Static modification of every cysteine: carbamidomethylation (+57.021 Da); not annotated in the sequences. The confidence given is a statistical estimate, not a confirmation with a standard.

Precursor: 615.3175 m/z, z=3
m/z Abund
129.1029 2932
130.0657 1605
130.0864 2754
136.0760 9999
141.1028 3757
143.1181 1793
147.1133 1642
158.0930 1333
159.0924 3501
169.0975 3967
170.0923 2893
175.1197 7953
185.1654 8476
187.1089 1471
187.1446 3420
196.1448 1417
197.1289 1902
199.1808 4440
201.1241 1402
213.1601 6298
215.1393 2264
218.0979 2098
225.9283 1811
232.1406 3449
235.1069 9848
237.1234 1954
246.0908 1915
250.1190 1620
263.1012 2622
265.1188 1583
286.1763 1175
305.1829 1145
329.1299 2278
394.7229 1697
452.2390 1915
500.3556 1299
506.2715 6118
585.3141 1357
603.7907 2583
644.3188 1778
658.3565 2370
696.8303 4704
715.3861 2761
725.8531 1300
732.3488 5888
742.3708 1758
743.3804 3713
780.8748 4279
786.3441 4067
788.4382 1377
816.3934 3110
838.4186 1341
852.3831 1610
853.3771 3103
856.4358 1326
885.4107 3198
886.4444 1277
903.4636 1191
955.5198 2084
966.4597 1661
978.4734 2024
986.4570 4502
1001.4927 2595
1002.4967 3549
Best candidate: VLAPAWSTDDISAEGRR (confidence 99%)
Molecular formula: C79H126N24O27 | Calculated mass: 1842.9224 Da | Error: +4.5 ppm | Matched intensity: 30% | Cleavages seen: 8 of 16 | From protein: Phenylacetate-CoA oxygenase subunit PaaJ (paaJ, A0ABY6IIL8) | Location: 77-93 | Stretches of unproven order: V1-L2, S7-D9, I11-R16
Peak assignments:
| m/z | ion |
|---|---|
| 175.12 | y1 |
| 788.44 | y7 |
| 394.72 | y7^2 |
| 903.46 | y8 |
| 452.24 | y8^2 |
| 603.79 | y11^2 |
| 696.83 | y12^2 |
| 732.35 | y13^2 |
| 780.87 | y14^2 |
| 816.39 | y15^2 |
| 213.16 | b2 |
| 158.09 | y1-NH3 |
| 886.44 | y8-NH3 |
| 185.17 | a2 |
| 159.09 | Imm-W |

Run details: Taxonomy: Streptomyces peucetius subsp. caesius. Protein cleavage by trypsin. The mass spectrometer used was Q Exactive HF, with HCD as the fragmentation method.